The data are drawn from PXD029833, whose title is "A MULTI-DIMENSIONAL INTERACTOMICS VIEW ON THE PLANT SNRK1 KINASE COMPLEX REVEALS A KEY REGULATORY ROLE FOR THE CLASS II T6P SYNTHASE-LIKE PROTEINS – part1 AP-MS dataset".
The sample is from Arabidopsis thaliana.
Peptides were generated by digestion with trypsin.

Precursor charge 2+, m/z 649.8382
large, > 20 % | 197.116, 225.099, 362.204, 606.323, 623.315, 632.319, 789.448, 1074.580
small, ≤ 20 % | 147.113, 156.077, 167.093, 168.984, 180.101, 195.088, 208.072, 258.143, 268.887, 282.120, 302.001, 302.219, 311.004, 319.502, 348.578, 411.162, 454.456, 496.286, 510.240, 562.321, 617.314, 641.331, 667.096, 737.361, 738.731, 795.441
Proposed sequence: SHGEVNISLSQK (0.99)
Modified residues: none; Chemical formula: C54H91N17O20; Precursor mass error: -0.6 ppm; Bond coverage: 8 of 11; Measured neutral mass: 1297.662 Da; Order taken from the database: N6-I7, S8-L9, S10-Q11
Peak identities: y1 at 147.113, internal HG-CO at 167.093, internal HG at 195.088, b2 at 225.099, y2-NH3 at 258.143, b3 at 282.120, y3 at 362.204, b4 at 411.162, y5 at 562.321, y11++ at 606.323, prec-NH3++ at 641.331, b7 at 737.361, y7 at 789.448, y10 at 1074.580